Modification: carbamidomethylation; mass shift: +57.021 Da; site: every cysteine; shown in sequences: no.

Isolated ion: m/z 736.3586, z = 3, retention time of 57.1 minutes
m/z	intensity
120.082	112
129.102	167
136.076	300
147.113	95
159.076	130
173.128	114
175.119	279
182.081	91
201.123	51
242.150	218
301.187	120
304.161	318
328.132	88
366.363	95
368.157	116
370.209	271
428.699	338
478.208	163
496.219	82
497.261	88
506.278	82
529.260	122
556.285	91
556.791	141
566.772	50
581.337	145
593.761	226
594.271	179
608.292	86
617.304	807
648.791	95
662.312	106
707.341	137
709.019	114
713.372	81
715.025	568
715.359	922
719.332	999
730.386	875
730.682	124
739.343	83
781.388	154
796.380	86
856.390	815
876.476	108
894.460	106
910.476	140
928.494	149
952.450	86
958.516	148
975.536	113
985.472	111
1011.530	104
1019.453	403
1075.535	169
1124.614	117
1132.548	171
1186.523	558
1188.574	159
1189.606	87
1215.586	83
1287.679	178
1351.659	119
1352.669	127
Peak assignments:
y1+ +R	175.119
y2+ +E	304.161
y5+ +TQE	662.312
y6+ +G	719.332
y7+ +H	856.390
y7++	428.699
y8+ +Y	1019.453
y9+ +L	1132.548
y9++	566.772
y12++ +PTM[+15.9949]	739.343
b5+	617.304
b6+ +I	730.386
b8+ +PT	928.494
b9+ +M[+15.9949]	1075.535
b11+ +LY	1351.659
b16++	952.450
y12-CH4SO++	707.341
b8-H2O+	910.476
b9-CH4SO+	1011.530
b9-H2O++	529.260
b10-CH4SO+	1124.614
b11-CH4SO+	1287.679
prec-CH4SO+++	715.025
prec-NH3+++	730.682
internal-GT	159.076
Imm-F	120.082
Imm-Y	136.076
prec-CH4SO+++ M+1	715.359
b11+ M+1	1352.669
Possible peptides:
1) RFTPDIPTM[+15.9949]LYHGTQEER [confident, 99%]
Theoretical neutral mass: 2206.0477 Da; Matched intensity: 65%; Backbone bonds with an ion: 10 of 17; Taxon: Homo sapiens; Observed mass: 2206.054 Da

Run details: Biological source: Homo sapiens. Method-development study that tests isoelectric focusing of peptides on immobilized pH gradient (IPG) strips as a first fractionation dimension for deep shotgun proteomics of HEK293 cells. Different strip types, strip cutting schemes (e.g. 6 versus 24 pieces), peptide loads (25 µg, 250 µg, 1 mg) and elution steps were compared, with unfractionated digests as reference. Conditions of this sample: run type: fraction series; strain: HEK293; material: cells; dose: 25 µg peptide; fraction: 03. Cleaved with trypsin. Dissociation method: HCD.